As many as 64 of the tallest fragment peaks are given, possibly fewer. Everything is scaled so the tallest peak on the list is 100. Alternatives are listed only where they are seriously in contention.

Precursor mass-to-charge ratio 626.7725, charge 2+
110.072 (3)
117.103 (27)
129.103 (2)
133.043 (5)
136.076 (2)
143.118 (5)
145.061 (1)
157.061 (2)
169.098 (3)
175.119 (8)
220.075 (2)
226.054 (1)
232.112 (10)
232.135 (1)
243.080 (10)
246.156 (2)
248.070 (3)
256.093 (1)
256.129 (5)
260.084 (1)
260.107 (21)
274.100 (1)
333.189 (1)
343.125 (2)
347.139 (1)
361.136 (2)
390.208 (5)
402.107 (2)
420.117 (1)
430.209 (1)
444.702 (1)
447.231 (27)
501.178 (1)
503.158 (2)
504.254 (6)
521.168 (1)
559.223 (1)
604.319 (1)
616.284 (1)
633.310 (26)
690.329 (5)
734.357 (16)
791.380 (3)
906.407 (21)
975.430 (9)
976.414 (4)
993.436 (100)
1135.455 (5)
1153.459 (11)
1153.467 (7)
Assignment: VC[+57.0215]SD[+57.0215]TWGGSAR [0.75]; alternatively something unlisted [0.25]
Peak annotations:
y(1) +R	175.12
y(2) +A	246.16
y(3) +S	333.19
y(4) +G	390.21
y(5) +G	447.23
y(6) +W	633.31
y(7) +T	734.36
y(8) +D[+57.0215]	906.41
y(9) +S	993.44
y(10) +C[+57.0215]	1153.47
b(2) +VC[+57.0215]	260.11
b(3) +S	347.14
y(5)-NH3	430.21
y(6)-NH3	616.28
y(8)-H2O^2	444.70
y(9)-H2O	975.43
y(9)-NH3	976.41
y(10)-H2O	1135.46
b(4)-H2O	501.18
a(2)	232.11
internal GS	145.06
internal C[+57.0215]S-CO	220.08
internal C[+57.0215]S	248.07
internal SD[+57.0215]T-H2O	343.13
internal SD[+57.0215]T	361.14
internal C[+57.0215]SD[+57.0215]-H2O	402.11
internal C[+57.0215]SD[+57.0215]	420.12
internal C[+57.0215]SD[+57.0215]T	521.17
immonium C(cam)	133.04

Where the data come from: The sample analysed here came from Pseudomonas aeruginosa BWHPSA046. Sample details: strain: PAO1; material: total cell lysate; extract: streptavidin enrichment of desthiobiotin-clicked proteins. The protease used was trypsin. Acquisition was done on Q Exactive Plus. Multiply charged fragments may be listed at their singly charged m/z, since the data were charge-deconvoluted.